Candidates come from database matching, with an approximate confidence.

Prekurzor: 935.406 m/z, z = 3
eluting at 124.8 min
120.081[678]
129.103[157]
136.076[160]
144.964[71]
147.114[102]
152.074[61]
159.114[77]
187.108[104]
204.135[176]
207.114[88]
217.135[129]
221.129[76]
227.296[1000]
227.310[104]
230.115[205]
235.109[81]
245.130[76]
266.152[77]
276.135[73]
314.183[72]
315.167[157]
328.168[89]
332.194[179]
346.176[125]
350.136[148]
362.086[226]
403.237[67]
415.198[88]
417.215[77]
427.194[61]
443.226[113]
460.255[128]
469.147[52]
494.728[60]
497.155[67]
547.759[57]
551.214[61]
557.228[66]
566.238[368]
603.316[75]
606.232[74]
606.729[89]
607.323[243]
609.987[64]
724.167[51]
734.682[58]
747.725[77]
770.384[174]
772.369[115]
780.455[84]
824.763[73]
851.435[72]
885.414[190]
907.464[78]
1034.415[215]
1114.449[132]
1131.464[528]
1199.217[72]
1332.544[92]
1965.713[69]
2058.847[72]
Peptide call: VSPFTAGSQTFSFDSNPC[+45.9877]DYFQQGK
Reliability: 0.99
Next best: none
Mods: methylthio (MMTS) blocking on C18; Chemical formula: C124H174N30O41S2; Calculated mass: 2803.1894 Da; Share of listed intensity explained: 66%; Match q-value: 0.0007; Measured neutral mass: 2803.196 Da; Residues whose order the peaks leave open: V1-S2, P3-A6, G7-D14, S15-N16
Annotation:
120.081  Imm-F
1131.464  y9
566.238  y9++
607.323  y5
362.086  internal PC[+45.9877]D
1034.415  y8
230.115  internal QT
885.414  y7
332.194  y3
204.135  y2
770.384  y6
136.076  Imm-Y
315.167  y3-NH3
129.103  y1-H2O
350.136  internal SFD
1114.449  y9-NH3
217.135  internal PF-CO
460.255  y4
346.176  internal PFT
443.226  y4-NH3
187.108  b2
147.114  y1
1332.544  y11
328.168  internal PFT-H2O
207.114  internal FS-CO
235.109  internal FS
266.152  b3-H2O
159.114  a2
417.215  internal PFTA
245.130  internal PF
603.316  b6
276.135  internal FQ
314.183  y3-H2O
557.228  y9-H2O++

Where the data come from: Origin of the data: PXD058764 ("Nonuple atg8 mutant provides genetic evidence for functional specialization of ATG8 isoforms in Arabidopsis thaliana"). Species of origin: Arabidopsis thaliana. Experimental condition: strain: Col-0; material: seedlings, 7-day-old; extract: streptavidin pull-down of biotinylated proteins, on-bead trypsin digest. Digestion: trypsin. Fragment spectra were generated by HCD and measured on Orbitrap Exploris 480.